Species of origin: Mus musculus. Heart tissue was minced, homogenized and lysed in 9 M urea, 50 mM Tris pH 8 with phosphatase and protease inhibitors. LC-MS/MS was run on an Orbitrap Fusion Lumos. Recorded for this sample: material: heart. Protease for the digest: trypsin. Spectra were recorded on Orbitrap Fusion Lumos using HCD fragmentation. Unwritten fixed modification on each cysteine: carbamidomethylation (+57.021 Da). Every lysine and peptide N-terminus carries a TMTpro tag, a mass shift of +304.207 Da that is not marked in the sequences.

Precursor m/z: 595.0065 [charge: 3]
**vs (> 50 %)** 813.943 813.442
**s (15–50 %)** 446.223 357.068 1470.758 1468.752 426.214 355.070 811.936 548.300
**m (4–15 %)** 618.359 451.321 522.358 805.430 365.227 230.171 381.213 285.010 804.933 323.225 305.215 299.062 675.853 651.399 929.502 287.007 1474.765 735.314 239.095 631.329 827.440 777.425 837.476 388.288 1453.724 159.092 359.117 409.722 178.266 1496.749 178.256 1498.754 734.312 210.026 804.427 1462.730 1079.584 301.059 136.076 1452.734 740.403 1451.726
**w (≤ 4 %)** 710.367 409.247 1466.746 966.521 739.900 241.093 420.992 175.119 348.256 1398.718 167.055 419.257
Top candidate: NEIREWEAK, 99%
Error: +3.1 ppm
Backbone bonds with an ion: 7 of 8
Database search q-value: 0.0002
Protein: Sorting nexin-2 (Snx2, Q9CWK8)
Position in protein: 448-456
Species: Mus musculus
Order not shown by the fragments: I3-R4
Peak labels:
159.092: imm W
305.215: cleaved tag
409.247: b4++
419.257: b1+
451.321: y1+
522.358: y2+
548.300: b2+
618.359: y7++
631.329: b7++
651.399: y3+
837.476: y4+
929.502: b5-NH3+
966.521: y5+